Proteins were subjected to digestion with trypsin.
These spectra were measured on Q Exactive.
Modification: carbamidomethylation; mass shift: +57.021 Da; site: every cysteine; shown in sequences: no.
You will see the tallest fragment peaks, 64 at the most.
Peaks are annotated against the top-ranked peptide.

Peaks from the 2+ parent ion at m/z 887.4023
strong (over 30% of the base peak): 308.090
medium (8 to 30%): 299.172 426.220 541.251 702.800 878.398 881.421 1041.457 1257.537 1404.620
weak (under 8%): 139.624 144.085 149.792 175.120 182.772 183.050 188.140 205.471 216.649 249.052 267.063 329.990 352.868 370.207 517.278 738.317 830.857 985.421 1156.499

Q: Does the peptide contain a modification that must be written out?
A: Nope.

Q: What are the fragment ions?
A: [(175.120, "y1"), (299.172, "b3"), (370.207, "b4"), (426.220, "y3"), (517.278, "b5"), (541.251, "y4"), (702.800, "y11^2+"), (738.317, "y12^2+"), (830.857, "y14^2+"), (878.398, "parent-H2O^2+"), (881.421, "y7"), (1041.457, "y8"), (1156.499, "y9"), (1257.537, "y10"), (1404.620, "y11")]

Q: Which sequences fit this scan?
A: LGQAFTDCPKDDHNR - 0.99